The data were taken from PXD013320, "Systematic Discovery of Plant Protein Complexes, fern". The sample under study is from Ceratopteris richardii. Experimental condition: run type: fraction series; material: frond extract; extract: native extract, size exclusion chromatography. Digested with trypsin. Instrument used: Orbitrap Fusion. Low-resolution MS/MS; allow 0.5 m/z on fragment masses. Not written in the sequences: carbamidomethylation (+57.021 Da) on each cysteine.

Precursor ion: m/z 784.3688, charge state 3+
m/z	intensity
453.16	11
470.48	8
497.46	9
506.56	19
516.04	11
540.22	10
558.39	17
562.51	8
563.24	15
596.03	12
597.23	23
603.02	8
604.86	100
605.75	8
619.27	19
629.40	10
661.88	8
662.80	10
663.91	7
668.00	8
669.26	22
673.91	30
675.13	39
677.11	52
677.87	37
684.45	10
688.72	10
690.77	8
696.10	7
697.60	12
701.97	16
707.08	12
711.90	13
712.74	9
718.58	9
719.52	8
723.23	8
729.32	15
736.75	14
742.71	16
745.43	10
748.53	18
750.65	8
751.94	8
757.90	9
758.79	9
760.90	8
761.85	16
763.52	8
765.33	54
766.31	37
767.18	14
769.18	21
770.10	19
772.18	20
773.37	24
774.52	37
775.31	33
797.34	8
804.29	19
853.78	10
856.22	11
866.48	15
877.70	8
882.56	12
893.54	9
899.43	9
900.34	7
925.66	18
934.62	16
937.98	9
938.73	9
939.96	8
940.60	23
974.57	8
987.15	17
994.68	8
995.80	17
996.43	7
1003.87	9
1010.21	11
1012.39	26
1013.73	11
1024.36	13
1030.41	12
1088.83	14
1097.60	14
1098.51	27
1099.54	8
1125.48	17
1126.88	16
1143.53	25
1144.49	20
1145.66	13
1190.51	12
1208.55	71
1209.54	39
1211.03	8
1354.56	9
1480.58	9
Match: SANAHDFISSLPSGYNTEVGER (prob. 90%)
Molecular formula: C100H151N29O37
Mass error: +0.9 ppm
Bond coverage: 4 of 21
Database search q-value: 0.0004
From protein: Uncharacterized protein (KP509_14G054100, A0A8T2T7Z6)
Location: 1150-1171
Taxon: Ceratopteris richardii
Measured neutral mass: 2350.085 Da
Annotation: 604.86 y(11)++, 748.53 y(14)++, 765.33 b(15)-H2O++, 774.52 b(15)++, 804.29 y(7)+, 1024.36 y(9)+ or b(20)++, 1030.41 b(10)+, 1143.53 b(11)+, 1144.49 b(11)+ isotope, 1208.55 y(11)+, 1209.54 y(11)+ isotope